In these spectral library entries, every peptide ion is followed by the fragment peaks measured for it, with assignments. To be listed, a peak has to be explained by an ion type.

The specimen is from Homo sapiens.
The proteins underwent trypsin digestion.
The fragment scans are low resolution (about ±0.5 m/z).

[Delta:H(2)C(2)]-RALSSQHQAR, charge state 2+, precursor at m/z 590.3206
[183.2, 47] "b1"
[350.4, 32] "b3-NH3"
[407.4, 37] "y7++"
[511.6, 100] "y4"
[806.5, 58] "b7"
[807.6, 36] "b7 13C"
[813.5, 45] "y7"
[926.8, 48] "y8"
[927.8, 7] "y8 13C"
[934.6, 35] "b8"
[997.7, 79] "y9"
[1005.6, 49] "b9"
Confidence in the match: highly likely

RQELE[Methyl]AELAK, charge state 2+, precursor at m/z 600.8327
[200.1, 3] "y2-H2O"
[218.1, 7] "y2"
[285.1, 5] "b2"
[331.2, 19] "y3"
[414.1, 6] "b3"
[460.3, 5] "y4"
[527.4, 42] "b4"
[591.7, 22] "precursor-H2O++"
[670.5, 8] "b5"
[741.6, 14] "b6"
[742.4, 6] "b6 13C"
[787.4, 9] "y7"
[853.2, 14] "b7-NH3"
[870.4, 100] "b7"
[871.6, 28] "b7 13C"
[983.4, 41] "b8"
[984.4, 17] "b8 13C"
[1026.5, 10] "y9-H2O or a9"
[1054.4, 37] "b9"
[1055.5, 19] "b9 13C"
Confidence in the match: highly likely

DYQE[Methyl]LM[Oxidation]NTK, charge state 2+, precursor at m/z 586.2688
[251.1, 9] "a2"
[438.5, 29] "y7-H2O++"
[447.4, 22] "y7++"
[509.4, 32] "y4"
[577.5, 100] "precursor-H2O++"
[622.5, 19] "y5"
[645.5, 9] "b5-H2O"
[663.3, 12] "b5"
[765.5, 45] "y6"
[766.5, 5] "y6 13C"
[893.6, 9] "y7"
[924.5, 4] "b7"
[1008.5, 3] "b8-NH3"
Confidence in the match: highly likely